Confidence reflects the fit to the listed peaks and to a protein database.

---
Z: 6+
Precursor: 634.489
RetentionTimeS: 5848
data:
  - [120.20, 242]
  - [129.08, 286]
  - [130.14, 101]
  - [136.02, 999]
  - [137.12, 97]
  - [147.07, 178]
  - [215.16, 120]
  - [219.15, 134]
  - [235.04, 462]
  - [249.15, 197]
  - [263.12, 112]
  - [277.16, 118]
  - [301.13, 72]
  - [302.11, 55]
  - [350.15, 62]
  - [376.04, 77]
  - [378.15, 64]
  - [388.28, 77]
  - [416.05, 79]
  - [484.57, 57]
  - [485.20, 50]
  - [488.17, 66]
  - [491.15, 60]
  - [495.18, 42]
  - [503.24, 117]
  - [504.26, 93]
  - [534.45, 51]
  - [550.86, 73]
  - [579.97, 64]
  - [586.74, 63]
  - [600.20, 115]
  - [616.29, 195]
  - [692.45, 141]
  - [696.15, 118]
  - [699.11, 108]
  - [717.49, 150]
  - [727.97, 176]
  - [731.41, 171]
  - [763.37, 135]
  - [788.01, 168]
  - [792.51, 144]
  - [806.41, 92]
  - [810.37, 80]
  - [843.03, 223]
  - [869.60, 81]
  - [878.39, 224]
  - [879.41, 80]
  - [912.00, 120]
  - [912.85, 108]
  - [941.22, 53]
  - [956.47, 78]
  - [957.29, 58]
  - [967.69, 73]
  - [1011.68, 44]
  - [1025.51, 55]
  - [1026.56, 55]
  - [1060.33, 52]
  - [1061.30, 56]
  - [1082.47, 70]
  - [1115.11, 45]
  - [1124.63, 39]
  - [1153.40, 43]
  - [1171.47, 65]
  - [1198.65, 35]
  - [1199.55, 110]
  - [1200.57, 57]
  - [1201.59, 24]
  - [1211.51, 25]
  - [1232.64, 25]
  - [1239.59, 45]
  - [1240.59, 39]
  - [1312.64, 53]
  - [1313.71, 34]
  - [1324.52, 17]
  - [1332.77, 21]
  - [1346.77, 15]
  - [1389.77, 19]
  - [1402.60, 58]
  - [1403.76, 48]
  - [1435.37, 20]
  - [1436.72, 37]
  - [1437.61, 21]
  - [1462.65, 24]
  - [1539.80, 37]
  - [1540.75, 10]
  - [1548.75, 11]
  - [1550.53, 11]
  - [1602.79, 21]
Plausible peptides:
1. YVDQGGNKRPGAFAIYLEPWHYDVFDFLDLKK | 0.99
PTMs: none; Molecular formula: C181H257N43O48; Monoisotopic mass: 3800.8991 Da; Neutral mass: 3800.890 Da
Interpreted peaks: imm(F) 120.20, y1-H2O or y2-H2O^2 129.08, imm(Y) 136.02, y1 147.07, a2 235.04, b2 263.12, a3 350.15, b3 378.15, y3 388.28, y4-H2O 485.20, b4-H2O 488.17, y4 503.24, b11^2 586.74, y5 616.29, b13^2 696.15, b14^2 731.41, y6 763.37, b15^2 788.01, b16^2 869.60, y7 878.39, y7+i 879.41, y14^2 912.00, y8 1025.51, y9 1124.63, y10 1239.59, y10+i 1240.59, y11 1402.60, y11+i 1403.76, b25^2 1462.65, y12 1539.80, y12+i 1540.75

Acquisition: The sample is from Xenopus laevis. The sample: material: egg extract; extract: biotinylated H3.3 N-terminal tail peptide pull-down, streptavidin beads. Digestion protease: trypsin. Instrument and fragmentation method: Orbitrap Fusion, HCD. Fragment tolerance: 0.5 m/z.